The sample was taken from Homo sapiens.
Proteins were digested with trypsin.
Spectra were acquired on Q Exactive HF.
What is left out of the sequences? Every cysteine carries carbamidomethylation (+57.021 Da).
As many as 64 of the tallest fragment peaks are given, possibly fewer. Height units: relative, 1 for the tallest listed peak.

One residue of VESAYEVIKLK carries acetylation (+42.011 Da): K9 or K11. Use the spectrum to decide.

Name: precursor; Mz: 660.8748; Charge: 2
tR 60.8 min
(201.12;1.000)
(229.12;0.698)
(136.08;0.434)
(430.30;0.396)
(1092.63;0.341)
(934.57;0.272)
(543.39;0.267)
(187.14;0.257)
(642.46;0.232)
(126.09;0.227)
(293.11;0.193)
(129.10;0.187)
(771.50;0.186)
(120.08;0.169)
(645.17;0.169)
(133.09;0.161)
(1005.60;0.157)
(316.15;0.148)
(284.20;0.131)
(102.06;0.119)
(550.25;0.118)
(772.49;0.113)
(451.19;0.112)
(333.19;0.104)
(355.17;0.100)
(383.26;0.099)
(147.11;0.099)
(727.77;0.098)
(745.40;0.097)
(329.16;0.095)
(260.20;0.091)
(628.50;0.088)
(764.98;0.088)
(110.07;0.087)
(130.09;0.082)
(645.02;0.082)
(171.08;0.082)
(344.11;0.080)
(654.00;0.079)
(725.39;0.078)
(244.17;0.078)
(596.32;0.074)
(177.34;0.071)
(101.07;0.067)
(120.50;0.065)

Fits K9, not K11: y1+ at 147.11 and y2+ at 260.20. Answer: K9 (VESAYEVIK[Acetyl]LK).

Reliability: high
Peak labels: a2+ = 201.12, b2+ = 229.12, imm Y = 136.08, y3+ = 430.30, y9+ = 1092.63, y7+ = 934.57, y4+ = 543.39, y5+ = 642.46, imm K(ac)-NH3 = 126.09, int. YE = 293.11, y1-H2O+ = 129.10, y6+ = 771.50, y8+ = 1005.60, b3+ = 316.15, int. IK[Acetyl] = 284.20, imm E = 102.06, b5+ = 550.25, int. ESAY = 451.19, int. VIK[Acetyl] = 383.26, y1+ = 147.11, y2+ = 260.20, y1-NH3+ = 130.09